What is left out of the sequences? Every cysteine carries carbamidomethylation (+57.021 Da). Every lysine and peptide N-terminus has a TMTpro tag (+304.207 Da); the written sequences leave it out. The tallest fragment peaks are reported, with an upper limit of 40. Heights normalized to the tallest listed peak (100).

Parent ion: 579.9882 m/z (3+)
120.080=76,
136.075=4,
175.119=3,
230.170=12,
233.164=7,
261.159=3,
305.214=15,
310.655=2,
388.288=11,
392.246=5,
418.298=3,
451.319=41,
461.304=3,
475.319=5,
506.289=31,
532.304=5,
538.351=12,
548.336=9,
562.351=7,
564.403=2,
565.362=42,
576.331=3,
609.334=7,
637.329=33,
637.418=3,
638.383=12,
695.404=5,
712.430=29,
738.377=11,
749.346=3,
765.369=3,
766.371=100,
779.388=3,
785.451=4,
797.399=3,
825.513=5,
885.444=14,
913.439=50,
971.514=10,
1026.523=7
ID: SNMEFLFNK - 99%
Modified residues: only the fixed ones
Molecular formula: C67[13C]14H126N14[15N]4O21S
Intensity explained: 82%
Cleavages seen: 8 of 8
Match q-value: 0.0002
Protein match: Dolichyl-diphosphooligosaccharide--protein glycosyltransferase subunit MAGT1 (Magt1, Q9CQY5)
Location: 208-216
Neutral mass: 1736.943 Da
Order not shown by the fragments: none
Fragment assignments:
ion	m/z
b4	766.371
immonium F	120.080
b5	913.439
y2	565.362
y1	451.319
b3	637.329
b2	506.289
y3	712.430
cleaved tag	305.214
a5	885.444
a4	738.377
y2-NH3	548.336
internal FL-CO	233.164
a3	609.334
b6	1026.523
y4	825.513
y3-NH3	695.404
b1	392.246
b4-NH3	749.346
internal FL	261.159

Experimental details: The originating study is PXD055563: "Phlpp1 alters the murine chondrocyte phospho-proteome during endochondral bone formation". The sample under study is from Mus musculus. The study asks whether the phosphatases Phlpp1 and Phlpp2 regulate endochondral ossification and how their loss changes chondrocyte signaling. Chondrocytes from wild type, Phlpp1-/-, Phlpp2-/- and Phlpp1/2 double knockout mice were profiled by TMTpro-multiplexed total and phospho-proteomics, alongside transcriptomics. Sample details: material: chondrocytes; extract: total protein (unenriched); fraction: 03. Protein cleavage by trypsin. The experiment used Orbitrap Fusion Lumos as its mass spectrometer.